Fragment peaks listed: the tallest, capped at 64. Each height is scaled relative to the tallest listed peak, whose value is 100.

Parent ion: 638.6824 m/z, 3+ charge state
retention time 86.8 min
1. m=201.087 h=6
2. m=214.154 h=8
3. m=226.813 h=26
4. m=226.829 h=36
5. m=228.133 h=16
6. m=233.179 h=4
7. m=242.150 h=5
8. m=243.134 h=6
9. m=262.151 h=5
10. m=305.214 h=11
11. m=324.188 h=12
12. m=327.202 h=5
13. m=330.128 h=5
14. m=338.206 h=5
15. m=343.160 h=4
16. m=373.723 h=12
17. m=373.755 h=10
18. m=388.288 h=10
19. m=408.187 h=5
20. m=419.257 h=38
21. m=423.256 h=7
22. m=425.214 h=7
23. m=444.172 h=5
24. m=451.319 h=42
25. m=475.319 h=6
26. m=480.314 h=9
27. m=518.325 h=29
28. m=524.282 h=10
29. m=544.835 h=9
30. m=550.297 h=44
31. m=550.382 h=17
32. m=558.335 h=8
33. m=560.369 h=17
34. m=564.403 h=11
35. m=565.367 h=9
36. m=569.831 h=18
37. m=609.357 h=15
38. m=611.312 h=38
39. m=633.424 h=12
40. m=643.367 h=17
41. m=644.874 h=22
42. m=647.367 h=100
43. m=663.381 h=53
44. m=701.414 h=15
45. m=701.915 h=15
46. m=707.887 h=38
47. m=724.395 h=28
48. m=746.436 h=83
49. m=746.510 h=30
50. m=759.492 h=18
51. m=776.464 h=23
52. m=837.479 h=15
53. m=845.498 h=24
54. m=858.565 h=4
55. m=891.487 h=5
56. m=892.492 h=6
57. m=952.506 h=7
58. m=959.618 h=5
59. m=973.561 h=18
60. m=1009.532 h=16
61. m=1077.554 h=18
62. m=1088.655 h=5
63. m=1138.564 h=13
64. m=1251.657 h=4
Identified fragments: 262.151 (y2 +SR), 425.214 (y3 +Y), 524.282 (y4 +V), 611.312 (y5 +S), 724.395 (y6 +L), 837.479 (y7 +L), 952.506 (y8 +D), 1009.532 (y9 +G), 1138.564 (y10 +E), 1251.657 (y11 +L), 419.257 (b1 +[TMTpro]-N), 550.297 (b2 +M), 663.381 (b3 +L), 776.464 (b4 +L), 1077.554 (b7 +EGD), 408.187 (y3-17), 305.214 (whole tag)
Best match: [TMTpro]-NMLLEGDLLSVYSR
Estimated confidence: 99%
Modifications: a TMTpro tag on the N-terminus | Theoretical neutral mass: 1913.0253 Da | Bond coverage: 12 of 13 | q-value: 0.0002 | Measured neutral mass: 1913.025 Da | Stretches of unproven order: S13-R14

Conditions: Proteolytic enzyme: trypsin. Instrument used: Orbitrap Fusion Lumos.